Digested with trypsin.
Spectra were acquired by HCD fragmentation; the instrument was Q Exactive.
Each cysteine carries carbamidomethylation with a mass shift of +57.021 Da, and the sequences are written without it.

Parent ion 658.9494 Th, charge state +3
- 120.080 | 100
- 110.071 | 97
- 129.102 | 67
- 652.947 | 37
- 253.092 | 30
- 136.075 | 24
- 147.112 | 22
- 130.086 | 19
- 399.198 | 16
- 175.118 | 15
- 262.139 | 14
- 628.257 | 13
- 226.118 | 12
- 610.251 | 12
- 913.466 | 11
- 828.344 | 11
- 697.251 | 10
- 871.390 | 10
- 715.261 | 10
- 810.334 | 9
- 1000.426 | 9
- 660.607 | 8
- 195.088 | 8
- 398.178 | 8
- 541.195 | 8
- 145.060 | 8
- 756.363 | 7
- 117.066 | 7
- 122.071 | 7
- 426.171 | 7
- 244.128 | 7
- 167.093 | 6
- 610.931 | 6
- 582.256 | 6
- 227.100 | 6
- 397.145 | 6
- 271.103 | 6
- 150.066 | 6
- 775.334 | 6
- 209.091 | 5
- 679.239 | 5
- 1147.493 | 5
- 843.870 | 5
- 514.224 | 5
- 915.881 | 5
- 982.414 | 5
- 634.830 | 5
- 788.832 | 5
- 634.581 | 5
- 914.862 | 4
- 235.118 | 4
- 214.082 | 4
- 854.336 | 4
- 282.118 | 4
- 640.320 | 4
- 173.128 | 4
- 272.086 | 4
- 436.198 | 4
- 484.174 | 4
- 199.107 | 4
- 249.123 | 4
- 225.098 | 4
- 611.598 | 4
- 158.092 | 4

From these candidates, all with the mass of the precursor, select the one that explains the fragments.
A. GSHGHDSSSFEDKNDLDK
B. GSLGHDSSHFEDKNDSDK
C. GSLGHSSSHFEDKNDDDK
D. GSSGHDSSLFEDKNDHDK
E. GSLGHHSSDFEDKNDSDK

Answer: D, GSSGHDSSLFEDKNDHDK. b and y ions with a match: 6 for A, 5 for B, 5 for C, 22 for D and 5 for E.

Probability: 99%
Fragment annotation: y1 at 147.112 | y2 at 262.139 | y3 at 399.198 | y4 at 514.224 | y5 at 628.257 | y6 at 756.363 | y7 at 871.390 | y7++ at 436.198 | y8 at 1000.426 | y9 at 1147.493 | y13++ at 775.334 | y14++ at 843.870 | y16++ at 915.881 | y16+++ at 610.931 | b2 at 145.060 | b5 at 426.171 | b6 at 541.195 | b6++ at 271.103 | b8 at 715.261 | b9 at 828.344 | b12++ at 610.251 | b15++ at 788.832 | b17++ at 914.862 | y1-H2O at 129.102 | y1-NH3 at 130.086 | y2-H2O at 244.128 | y8-H2O at 982.414 | b3-H2O at 214.082 | b8-H2O at 697.251 | b9-H2O at 810.334 | a2 at 117.066 | a5 at 398.178 | p-H2O+++ at 652.947 | int(GH-CO) at 167.093 | int(GH) at 195.088 | int(HD-CO) at 225.098 | int(HD) at 253.092 | int(SGH) at 282.118 | int(SGHD) at 397.145 | imm. H at 110.071 | imm. F at 120.080